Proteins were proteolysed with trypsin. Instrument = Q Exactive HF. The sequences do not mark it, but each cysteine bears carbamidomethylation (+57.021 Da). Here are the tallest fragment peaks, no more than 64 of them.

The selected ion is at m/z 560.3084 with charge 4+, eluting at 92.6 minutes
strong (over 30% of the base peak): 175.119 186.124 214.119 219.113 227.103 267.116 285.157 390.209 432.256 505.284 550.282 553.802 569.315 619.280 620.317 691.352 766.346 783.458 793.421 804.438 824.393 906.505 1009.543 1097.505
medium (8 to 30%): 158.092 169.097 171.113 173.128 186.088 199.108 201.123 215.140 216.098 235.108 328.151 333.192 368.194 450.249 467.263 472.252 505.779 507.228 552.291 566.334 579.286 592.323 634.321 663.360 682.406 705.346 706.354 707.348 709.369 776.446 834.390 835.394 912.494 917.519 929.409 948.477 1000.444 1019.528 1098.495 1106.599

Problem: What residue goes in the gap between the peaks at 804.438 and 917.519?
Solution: Spacing 113.081 -> leucine or isoleucine (L/I), residue mass 113.084.

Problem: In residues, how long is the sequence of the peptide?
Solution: Length: 22 residues.

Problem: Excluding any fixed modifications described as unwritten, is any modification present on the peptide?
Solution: No reportable modification.

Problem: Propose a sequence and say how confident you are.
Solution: GGGPTHLAILSQPPETIHGSLR
P(correct): 90%

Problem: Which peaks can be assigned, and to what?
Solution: 175.119 is y1 | 432.256 is y4 | 569.315 is y5 | 285.157 is y5(2+) | 682.406 is y6 | 783.458 is y7 | 912.494 is y8 | 1009.543 is y9 | 1106.599 is y10 | 553.802 is y10(2+) | 507.228 is b6 | 620.317 is b7 | 691.352 is b8 | 804.438 is b9 | 917.519 is b10 | 158.092 is y1-17 | 552.291 is y5-17 | 333.192 is y6-17(2+) | 709.369 is y13-17(2+) | 592.323 is a7 | 663.360 is a8 | 776.446 is a9 | 328.151 is PET internal

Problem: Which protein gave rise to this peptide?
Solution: Phosphoenolpyruvate carboxylase, housekeeping isozyme (PPC16, Q02909), residues 644 to 665.